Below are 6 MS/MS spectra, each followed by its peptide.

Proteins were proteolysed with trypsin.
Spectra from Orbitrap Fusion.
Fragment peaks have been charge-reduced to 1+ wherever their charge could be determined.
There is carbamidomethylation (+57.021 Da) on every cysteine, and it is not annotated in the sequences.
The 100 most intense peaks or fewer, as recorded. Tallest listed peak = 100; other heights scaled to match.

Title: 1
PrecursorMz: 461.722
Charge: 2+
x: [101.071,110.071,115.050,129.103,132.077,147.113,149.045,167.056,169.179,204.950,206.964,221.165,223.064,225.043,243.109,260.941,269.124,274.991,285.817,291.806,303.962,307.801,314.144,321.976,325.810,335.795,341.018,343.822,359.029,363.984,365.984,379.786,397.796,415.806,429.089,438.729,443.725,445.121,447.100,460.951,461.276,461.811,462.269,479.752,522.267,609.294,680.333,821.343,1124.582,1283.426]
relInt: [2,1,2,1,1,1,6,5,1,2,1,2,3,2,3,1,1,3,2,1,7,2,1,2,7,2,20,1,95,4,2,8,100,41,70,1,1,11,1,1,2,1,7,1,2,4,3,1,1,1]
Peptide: GGQASGGNFK
ID confidence: good, 90%
Modified residues: none
Peak labels:
101.071 immonium Q
115.050 b2
129.103 y1-H2O
147.113 y1
243.109 b3
314.144 b4
522.267 y5
609.294 y6
680.333 y7

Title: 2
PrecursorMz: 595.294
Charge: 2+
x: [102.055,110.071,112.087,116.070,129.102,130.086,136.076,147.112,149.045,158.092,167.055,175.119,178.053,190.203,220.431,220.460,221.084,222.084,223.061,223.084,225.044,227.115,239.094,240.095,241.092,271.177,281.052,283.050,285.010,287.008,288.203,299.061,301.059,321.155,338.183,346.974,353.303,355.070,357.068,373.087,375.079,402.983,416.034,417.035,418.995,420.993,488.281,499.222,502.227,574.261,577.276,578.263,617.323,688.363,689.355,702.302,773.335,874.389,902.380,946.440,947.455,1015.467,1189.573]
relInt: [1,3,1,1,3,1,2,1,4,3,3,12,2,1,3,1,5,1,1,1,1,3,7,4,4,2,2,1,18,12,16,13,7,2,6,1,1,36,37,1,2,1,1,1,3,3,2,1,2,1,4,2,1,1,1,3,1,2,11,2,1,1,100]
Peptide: SREEAEAELR
ID confidence: firm, 99%
Modified residues: none
Peak labels:
102.055 immonium E
112.087 immonium R-NH3
158.092 y1-NH3
175.119 y1
227.115 b2-NH3
271.177 y2-NH3
288.203 y2
488.281 y4
499.222 b9-H2O++
502.227 b4
617.323 y5
688.363 y6
702.302 b6
773.335 b7
874.389 a8
902.380 b8
946.440 y8
1015.467 b9
1189.573 parent

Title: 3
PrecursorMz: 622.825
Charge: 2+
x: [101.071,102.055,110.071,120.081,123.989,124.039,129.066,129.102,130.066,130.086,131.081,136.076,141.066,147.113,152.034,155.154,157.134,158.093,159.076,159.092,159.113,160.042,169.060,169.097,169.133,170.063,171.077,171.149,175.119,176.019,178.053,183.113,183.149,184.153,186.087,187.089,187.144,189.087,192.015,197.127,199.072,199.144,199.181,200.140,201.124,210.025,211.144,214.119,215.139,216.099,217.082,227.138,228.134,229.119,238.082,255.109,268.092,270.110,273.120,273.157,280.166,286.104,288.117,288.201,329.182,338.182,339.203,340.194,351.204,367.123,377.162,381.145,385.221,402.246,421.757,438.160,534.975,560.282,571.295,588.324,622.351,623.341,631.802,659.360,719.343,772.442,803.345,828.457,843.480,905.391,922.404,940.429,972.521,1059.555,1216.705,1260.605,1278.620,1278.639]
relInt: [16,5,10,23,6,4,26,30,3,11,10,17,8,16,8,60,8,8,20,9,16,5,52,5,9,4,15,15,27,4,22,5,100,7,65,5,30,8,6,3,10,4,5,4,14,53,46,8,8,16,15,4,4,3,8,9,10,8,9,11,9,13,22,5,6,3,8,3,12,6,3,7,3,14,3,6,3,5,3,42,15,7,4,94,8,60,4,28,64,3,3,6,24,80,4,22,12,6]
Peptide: GQSEAIAWNLR
ID confidence: firm, 99%
Modified residues: none
Peak labels:
101.071 immonium Q
102.055 immonium E
158.093 a2
159.092 immonium W
169.060 b2-NH3
170.063 b2-NH3 M+1
175.119 y1
186.087 b2
187.089 b2 M+1
255.109 b3-H2O
270.110 int SEA-H2O
273.120 b3
288.117 int SEA
288.201 y2
385.221 y3-NH3
402.246 y3
571.295 y4-NH3
588.324 y4
659.360 y5
772.442 y6
843.480 y7
972.521 y8
1059.555 y9

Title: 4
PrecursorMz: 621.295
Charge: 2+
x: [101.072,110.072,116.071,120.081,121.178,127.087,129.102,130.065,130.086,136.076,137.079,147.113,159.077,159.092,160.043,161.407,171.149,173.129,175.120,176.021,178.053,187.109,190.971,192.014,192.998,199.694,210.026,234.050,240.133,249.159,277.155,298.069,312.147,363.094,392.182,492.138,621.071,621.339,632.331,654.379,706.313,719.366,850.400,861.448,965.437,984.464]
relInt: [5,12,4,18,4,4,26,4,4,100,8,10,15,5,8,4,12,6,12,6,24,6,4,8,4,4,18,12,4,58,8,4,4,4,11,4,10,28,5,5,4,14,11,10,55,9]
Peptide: YLDMSQELSR
ID confidence: firm, 99%
Modified residues: none
Peak labels:
101.072 immonium Q
136.076 immonium Y
137.079 immonium Y M+1
175.120 y1
249.159 a2
277.155 b2
392.182 b3
632.331 y5
719.366 y6
850.400 y7
965.437 y8

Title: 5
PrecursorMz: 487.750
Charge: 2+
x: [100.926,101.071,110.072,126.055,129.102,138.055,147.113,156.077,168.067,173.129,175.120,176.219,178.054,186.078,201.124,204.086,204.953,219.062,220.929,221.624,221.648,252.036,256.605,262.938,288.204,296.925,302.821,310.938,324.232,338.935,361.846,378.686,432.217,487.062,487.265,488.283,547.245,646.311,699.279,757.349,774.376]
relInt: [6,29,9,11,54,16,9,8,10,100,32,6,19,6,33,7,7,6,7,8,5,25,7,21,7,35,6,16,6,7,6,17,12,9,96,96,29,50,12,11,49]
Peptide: SLQVDQER
ID confidence: firm, 98%
Modified residues: none
Peak labels:
101.071 immonium Q
173.129 a2
175.120 y1
201.124 b2
378.686 y6-H2O++
432.217 y3
547.245 y4
646.311 y5
757.349 y6-NH3
774.376 y6

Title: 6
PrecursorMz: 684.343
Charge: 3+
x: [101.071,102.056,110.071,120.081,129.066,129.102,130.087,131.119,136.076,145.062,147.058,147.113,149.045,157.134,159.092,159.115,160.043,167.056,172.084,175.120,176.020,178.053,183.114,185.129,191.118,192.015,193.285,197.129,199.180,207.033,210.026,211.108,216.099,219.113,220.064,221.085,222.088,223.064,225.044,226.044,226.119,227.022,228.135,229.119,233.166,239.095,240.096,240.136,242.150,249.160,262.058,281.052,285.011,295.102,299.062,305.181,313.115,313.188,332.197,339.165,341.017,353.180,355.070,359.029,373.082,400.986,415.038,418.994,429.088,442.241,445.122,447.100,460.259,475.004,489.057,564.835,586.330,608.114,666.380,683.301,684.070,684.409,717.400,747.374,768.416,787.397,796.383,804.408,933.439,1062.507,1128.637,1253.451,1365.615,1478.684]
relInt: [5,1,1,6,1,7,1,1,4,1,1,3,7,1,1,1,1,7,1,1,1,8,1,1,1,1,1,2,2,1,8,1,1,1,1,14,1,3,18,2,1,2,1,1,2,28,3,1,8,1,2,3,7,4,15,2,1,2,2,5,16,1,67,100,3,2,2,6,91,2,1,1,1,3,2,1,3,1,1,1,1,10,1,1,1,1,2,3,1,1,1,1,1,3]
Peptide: GAIAFLITSDEEGPAHHGTK
ID confidence: good, 90%
Modified residues: none
Peak labels:
101.071 a2
102.056 immonium E
110.071 immonium H
120.081 immonium F
129.066 b2
129.102 y1-H2O
130.087 y1-NH3
147.113 y1
242.150 b3
305.181 y3
313.188 b4
442.241 y4
460.259 b5
787.397 y8-NH3
796.383 y15++
804.408 y8
933.439 y9
1062.507 y10
1365.615 y13
1478.684 y14